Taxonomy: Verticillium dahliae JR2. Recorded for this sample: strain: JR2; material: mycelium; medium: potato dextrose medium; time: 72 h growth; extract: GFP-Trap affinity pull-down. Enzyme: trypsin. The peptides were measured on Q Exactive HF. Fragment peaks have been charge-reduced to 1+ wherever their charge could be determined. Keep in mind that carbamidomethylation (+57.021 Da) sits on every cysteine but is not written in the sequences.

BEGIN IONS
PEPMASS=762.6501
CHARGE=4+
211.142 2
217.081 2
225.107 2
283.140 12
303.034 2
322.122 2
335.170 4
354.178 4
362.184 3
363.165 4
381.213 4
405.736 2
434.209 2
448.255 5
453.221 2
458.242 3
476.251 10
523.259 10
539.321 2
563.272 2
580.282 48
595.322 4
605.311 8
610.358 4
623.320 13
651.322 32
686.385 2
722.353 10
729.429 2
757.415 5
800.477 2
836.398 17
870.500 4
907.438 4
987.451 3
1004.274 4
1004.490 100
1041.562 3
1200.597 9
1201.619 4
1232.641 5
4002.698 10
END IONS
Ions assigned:
  523.26 y5+
  580.28 y6+
  651.32 y7+
  722.35 y8+
  836.40 y9+
  907.44 y10+
  1004.49 y11+
  1200.60 y13+
  363.17 b4+
  476.25 b5+
  623.32 b6+
  362.18 y3-NH3+
  225.11 y4-NH3++
  987.45 y11-NH3+
  458.24 b5-H2O+
  605.31 b6-H2O+
  335.17 a4+
  448.26 a5+
  595.32 a6+
  211.14 internal PI
  283.14 internal PAN
  354.18 internal PANA
  381.21 internal PSPV
  539.32 internal PILSQ
  610.36 internal PILSQA
Likeliest peptide: TGGFLFPILSQAFINGPSPVPANAAGGSFGR (fairly confident, 90%)
Elemental formula: C141H211N37O39
Calculated mass: 3046.5665 Da
Error: +1.6 ppm
Stretches of unproven order: T1-F4, P7-S18, P19-V20, G27-R31